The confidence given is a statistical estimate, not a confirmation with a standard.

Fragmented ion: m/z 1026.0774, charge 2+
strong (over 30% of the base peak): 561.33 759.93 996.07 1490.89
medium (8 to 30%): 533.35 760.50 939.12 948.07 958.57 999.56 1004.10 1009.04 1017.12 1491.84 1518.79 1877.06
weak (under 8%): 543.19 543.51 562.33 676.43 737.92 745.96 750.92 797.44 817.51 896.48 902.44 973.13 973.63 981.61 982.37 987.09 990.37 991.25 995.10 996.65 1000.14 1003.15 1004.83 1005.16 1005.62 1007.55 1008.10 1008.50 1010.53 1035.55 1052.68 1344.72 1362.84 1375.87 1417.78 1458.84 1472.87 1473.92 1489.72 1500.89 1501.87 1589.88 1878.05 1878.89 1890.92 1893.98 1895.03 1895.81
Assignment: (tmtpro)-LDTYVRPLLDVSAER (confidence 99%)
Mods: a TMTpro tag on the N-terminus
Precursor mass error: +0.9 ppm
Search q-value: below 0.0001
Organism: Streptomyces formicae
Measured neutral mass: 2050.140 Da
Order taken from the database: S12-E14
Assigned peaks:
ion	m/z
b2	533.35
y5	561.33
y5+i	562.33
y6	676.43
b10^2	745.96
y13^2	759.93
b4	797.44
y14^2	817.51
b5	896.48
y8	902.44
b14^2	939.12
y9-H2O	981.61
y9	999.56
precursor-H2O^2	1017.12
b6-NH3	1035.55
b6	1052.68
b9	1375.87
y12	1417.78
b10-H2O	1472.87
b10	1490.89
b10+i	1491.84
y13-H2O	1500.89
y13	1518.79
b11	1589.88
b14	1877.06
b14+i	1878.05

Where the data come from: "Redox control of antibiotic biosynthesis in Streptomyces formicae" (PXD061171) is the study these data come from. The biological source of the sample is Streptomyces formicae. Experimental condition: material: whole-cell biomass; medium: SFM agar; time: 5 days growth. Digestion enzyme: trypsin. Spectra were acquired by CID fragmentation; the instrument was Orbitrap Eclipse. The fragment scans are low resolution (about ±0.5 m/z).